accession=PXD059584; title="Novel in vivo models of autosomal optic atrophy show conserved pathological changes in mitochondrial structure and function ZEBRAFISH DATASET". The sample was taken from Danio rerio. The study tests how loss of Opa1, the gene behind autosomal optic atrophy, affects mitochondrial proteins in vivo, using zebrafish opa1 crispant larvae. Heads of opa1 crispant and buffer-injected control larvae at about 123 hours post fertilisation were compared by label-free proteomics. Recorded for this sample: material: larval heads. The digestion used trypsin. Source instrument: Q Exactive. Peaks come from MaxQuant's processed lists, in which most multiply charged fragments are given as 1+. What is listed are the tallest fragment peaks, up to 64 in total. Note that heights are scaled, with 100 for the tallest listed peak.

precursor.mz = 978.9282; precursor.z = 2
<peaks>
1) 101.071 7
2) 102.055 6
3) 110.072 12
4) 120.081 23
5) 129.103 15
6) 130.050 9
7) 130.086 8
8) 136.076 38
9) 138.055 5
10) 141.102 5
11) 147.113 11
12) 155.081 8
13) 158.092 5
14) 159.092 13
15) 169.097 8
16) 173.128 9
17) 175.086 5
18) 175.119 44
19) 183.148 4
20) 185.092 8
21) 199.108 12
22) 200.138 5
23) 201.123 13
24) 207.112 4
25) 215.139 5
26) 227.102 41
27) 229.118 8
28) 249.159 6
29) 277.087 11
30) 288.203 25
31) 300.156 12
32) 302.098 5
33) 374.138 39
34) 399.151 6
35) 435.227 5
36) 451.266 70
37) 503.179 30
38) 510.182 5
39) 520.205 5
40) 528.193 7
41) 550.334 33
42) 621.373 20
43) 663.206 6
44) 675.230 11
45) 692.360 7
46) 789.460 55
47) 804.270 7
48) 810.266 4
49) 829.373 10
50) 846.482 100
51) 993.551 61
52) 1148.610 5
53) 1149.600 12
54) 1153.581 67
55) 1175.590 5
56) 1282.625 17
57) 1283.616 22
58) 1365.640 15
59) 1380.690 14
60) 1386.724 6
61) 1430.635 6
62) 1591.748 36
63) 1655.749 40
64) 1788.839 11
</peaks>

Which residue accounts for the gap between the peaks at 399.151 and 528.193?
The residue mass of glutamate (E) is 129.043, which matches the gap of 129.042.

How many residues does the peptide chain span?
Residue count: 17.

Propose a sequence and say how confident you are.
(+42.01)-SGDPEM(+15.99)EC(+57.02)FGPAAVYLR, 99%

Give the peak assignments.
175.119 y1, 288.203 y2, 451.266 y3, 550.334 y4, 621.373 y5, 789.460 y7, 846.482 y8, 993.551 y9, 1153.581 y10, 1282.625 y11, 1655.749 y14, 130.050 b1, 302.098 b3, 399.151 b4, 528.193 b5, 675.230 b6, 804.270 b7, 158.092 y1-NH3, 1591.748 y14-CH4SO, 510.182 b5-H2O, 102.055 a1, 141.102 internal PA-CO, 155.081 internal GP, 169.097 internal PA, 199.108 internal PE-CO, 227.102 internal PE, 277.087 internal EM(+15.99), 374.138 internal PEM(+15.99), 503.179 internal PEM(+15.99)E, 663.206 internal PEM(+15.99)EC(+57.02), 120.081 imm. F, 136.076 imm. Y